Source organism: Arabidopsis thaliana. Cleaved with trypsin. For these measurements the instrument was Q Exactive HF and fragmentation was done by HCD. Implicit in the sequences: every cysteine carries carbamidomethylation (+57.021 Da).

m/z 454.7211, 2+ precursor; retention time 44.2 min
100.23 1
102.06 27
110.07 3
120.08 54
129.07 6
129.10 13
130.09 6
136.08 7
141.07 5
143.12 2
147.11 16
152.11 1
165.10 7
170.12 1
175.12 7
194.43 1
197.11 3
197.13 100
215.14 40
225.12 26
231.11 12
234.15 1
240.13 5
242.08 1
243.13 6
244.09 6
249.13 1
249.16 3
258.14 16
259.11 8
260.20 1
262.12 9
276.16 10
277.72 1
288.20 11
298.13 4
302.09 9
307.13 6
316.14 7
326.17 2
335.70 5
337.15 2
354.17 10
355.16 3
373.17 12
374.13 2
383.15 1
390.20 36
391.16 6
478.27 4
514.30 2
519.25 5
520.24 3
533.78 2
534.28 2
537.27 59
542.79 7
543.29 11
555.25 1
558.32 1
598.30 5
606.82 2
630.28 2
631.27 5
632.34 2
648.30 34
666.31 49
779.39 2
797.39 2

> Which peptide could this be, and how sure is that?
1. ELEFNEK (confidence 99%)

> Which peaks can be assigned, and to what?
y1 +K = 147.11, y2 +E = 276.16, y3 +N = 390.20, y4 +F = 537.27, y5 +E = 666.31, y6 +L = 779.39, b2 +EL = 243.13, y1-18 = 129.10, y1-17 = 130.09, y2-18 = 258.14, y4-18 = 519.25, y4-17 = 520.24, y5-18 = 648.30, b2-18 = 225.12, b3-18 = 354.17, a1 = 102.06, a2 = 215.14, NE internal = 244.09, FN internal = 262.12, EFN internal = 391.16, Imm-F = 120.08

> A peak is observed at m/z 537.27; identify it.
m/z 537.27, ion y4, the last 4 residues (FNEK), charge 1+.

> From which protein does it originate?
DEAD-box ATP-dependent RNA helicase 51 (RH51, Q9LIH9), residues 459 to 465; the same sequence is also encoded elsewhere (other genes: 2).

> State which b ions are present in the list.
b2.

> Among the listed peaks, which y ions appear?
y1, y2, y3, y4, y5 and y6.